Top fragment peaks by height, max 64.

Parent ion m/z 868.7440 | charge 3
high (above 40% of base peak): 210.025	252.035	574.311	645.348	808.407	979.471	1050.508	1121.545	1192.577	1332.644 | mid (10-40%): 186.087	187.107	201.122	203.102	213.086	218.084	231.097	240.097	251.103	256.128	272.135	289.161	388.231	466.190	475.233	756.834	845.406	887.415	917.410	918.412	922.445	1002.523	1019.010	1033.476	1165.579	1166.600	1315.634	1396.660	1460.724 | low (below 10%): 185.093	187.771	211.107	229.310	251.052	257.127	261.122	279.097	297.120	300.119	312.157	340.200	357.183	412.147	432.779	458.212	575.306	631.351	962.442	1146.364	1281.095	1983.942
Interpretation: VSSTEGQDYLKGM[Oxidation]AAAGNYAWVNR (99%)
Modifications: oxidation on M13; Calculated mass: 2603.2075 Da; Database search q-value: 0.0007; Neutral mass: 2603.210 Da
What each peak is: 289.16 (y(2)) | 388.23 (y(3)) | 574.31 (y(4)) | 645.35 (y(5)) | 808.41 (y(6)) | 922.45 (y(7)) | 979.47 (y(8)) | 1050.51 (y(9)) | 1121.55 (y(10)) | 1192.58 (y(11)) | 187.11 (b(2)) | 272.14 (y(2)-NH3) | 962.44 (y(8)-NH3) | 1033.48 (y(9)-NH3) | 1332.64 (y(13)-CH4SO) | 256.13 (b(3)-H2O) | 186.09 (internal GQ) | 203.10 (internal TE-CO) | 213.09 (internal TE-H2O) | 231.10 (internal TE) | 251.10 (internal DY-CO) | 279.10 (internal DY)

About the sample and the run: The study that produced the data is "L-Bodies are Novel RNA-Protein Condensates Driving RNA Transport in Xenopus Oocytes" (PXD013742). In terms of species, the sample is from Xenopus laevis. Recorded for this sample: material: oocyte lysate, cross-linked, size-exclusion void-volume fractions; time: stage II oocyte. The proteins had been digested by trypsin. Run on Q Exactive.